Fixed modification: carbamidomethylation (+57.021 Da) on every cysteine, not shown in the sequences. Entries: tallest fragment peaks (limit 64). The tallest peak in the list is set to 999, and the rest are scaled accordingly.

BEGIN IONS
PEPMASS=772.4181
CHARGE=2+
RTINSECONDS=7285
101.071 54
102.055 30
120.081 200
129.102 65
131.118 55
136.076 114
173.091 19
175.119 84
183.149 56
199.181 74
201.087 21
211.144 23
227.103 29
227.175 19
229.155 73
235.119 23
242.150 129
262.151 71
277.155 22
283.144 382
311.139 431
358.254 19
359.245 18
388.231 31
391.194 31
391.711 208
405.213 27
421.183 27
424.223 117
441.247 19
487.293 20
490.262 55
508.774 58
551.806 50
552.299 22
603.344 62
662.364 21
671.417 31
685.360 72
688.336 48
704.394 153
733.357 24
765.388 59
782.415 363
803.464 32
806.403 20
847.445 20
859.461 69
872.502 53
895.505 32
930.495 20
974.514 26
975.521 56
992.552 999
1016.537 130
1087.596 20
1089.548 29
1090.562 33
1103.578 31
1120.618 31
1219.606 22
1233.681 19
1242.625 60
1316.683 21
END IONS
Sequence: FYLQPLPPAEAAAR
Confidence: high, 99%
Also possible: none
PTMs: none; Elemental formula: C73H110N18O19; Calculated monoisotopic mass: 1542.8195 Da; Error: +1.4 ppm; Intensity explained: 68%; Bond coverage: 8 of 13; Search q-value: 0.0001; Residues whose order the peaks leave open: F1-Y2, P8-E10
Labelled peaks:
175.119 y1
388.231 y4
685.360 y7
782.415 y8
391.711 y8(2+)
895.505 y9
992.552 y10
1120.618 y11
311.139 b2
424.223 b3
765.388 y8-NH3
975.521 y10-NH3
1103.578 y11-NH3
551.806 y11-H2O(2+)
552.299 y11-NH3(2+)
283.144 a2
173.091 int(AE-CO)
183.149 int(PL-CO)
201.087 int(AE)
211.144 int(PL)
277.155 int(YL)
405.213 int(YLQ)
101.071 imm. Q
102.055 imm. E
120.081 imm. F
136.076 imm. Y
Probably co-isolated: LQPHGEALTFEDGNVTLVESR, 3+, precursor 771.39. Ions: b2 242.150, y2 262.151, y3 391.194, y4 490.262, y5 603.344, y6 704.394, b7 733.357, y7 803.464, y10 1089.548

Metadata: The protein sample was treated with trypsin for digestion. The mass spectrometer used for acquisition was Q Exactive.